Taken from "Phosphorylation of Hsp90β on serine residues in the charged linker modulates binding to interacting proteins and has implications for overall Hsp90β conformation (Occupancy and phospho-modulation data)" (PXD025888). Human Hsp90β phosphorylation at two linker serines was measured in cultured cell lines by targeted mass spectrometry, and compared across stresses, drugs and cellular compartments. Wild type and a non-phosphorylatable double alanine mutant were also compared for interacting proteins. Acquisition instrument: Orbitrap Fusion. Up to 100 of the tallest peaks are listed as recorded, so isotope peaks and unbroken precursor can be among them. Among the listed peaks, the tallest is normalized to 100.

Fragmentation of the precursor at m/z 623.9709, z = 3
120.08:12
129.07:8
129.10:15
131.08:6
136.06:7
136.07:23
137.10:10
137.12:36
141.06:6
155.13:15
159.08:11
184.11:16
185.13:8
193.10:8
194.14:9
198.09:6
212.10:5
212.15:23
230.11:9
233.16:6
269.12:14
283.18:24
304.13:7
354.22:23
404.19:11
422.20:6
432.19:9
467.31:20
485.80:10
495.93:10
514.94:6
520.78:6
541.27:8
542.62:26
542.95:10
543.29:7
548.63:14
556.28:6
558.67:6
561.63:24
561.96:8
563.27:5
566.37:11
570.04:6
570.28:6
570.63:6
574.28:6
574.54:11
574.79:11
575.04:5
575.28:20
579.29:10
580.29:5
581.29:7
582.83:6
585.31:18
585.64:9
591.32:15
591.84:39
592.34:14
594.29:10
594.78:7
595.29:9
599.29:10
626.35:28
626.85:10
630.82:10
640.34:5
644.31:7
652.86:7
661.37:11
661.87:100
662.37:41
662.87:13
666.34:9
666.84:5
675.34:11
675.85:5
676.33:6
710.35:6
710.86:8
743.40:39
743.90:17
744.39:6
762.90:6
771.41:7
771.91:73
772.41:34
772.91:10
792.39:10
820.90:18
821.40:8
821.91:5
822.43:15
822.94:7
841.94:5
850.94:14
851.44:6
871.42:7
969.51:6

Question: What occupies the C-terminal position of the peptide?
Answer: K, lysine.

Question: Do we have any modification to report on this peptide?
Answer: Yes, specifically phosphorylation on S7, a heavy SILAC label on R10 and a heavy SILAC label on K18.

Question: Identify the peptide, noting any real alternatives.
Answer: AGTGYAS(+79.97)PDR(+10.01)THVLAAGK(+8.01) [high]

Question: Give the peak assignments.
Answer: 129.07 (b2), 131.08 (internal-GT-CO), 136.07 (immonium Y), 137.12 (y1-H2O), 141.06 (internal-GT-H2O), 155.13 (y1), 159.08 (internal-GT), 185.13 (internal-LA), 194.14 (y2-H2O), 212.10 (b3-H2O), 212.15 (y2), 230.11 (b3), 269.12 (b4-H2O), 283.18 (y3), 354.22 (y4), 432.19 (b5-H2O), 467.31 (y5), 485.80 (y9++), 566.37 (y6), 581.29 (y16+++), 582.83 (y11-H2O++), 591.84 (y11++), 592.34 (y11++ M+1), 626.35 (y12-H3PO4++), 626.85 (y12-H3PO4++ M+1), 661.87 (y13-H3PO4++), 662.37 (y13-H3PO4++ M+1), 662.87 (y13-H3PO4++ M+2), 666.34 (y12-H2O++), 666.84 (y12-H2O++ M+1), 675.34 (y12++), 675.85 (y12++ M+1), 743.40 (y14-H3PO4++), 743.90 (y14-H3PO4++ M+1), 744.39 (y14-H3PO4++ M+2), 771.91 (y15-H3PO4++), 772.41 (y15-H3PO4++ M+1), 772.91 (y15-H3PO4++ M+2), 792.39 (y14++), 820.90 (y15++), 821.40 (y15++ M+1), 821.91 (y15++ M+2), 822.43 (y16-H3PO4++), 822.94 (y16-H3PO4++ M+1), 850.94 (y17-H3PO4++), 851.44 (y17-H3PO4++ M+1), 871.42 (y16++)